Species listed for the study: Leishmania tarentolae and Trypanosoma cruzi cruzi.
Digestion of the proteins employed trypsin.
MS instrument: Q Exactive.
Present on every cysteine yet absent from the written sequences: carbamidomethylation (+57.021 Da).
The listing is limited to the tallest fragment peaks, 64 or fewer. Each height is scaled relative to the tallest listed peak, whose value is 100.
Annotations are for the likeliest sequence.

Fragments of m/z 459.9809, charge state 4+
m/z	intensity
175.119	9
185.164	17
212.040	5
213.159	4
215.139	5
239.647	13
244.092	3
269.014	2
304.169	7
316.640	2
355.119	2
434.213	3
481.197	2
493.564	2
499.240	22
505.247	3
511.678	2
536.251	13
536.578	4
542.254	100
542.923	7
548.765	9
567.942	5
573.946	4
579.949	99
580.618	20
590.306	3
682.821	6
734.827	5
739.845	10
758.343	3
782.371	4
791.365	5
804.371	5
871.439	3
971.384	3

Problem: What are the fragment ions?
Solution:
y1 +R	175.12
y3^2+ +FR	239.65
y4^2+ +E	304.17
y6^2+ +ME	434.21
y8^2+ +AA	505.25
y9^2+ +S	548.77
y12^3+ +NER	499.24
y13^3+ +E	542.25
y14^3+ +L	579.95
b2 +VL	213.16
y4-NH3	590.31
y11-NH3^2+	682.82
y12-NH3^2+	739.85
y13-NH3^2+	804.37
a2	185.16
int. EN	244.09

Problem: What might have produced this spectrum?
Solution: VLENERSAAMEEFRR
Estimated confidence: 0.99

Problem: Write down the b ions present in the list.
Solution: b2.

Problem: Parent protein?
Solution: Uncharacterized protein (ECC02_003325, A0A7J6YAK2, Trypanosoma cruzi), residues 1672 to 1686 (shared; other genes: 3).

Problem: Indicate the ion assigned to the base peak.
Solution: The peak at m/z 542.254 is assigned to y13^3+, which represents the last 13 residues (ENERSAAMEEFRR), charge 3+.

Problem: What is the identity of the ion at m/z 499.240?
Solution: The peak at m/z 499.240 is y12^3+: the last 12 residues (NERSAAMEEFRR), charge 3+.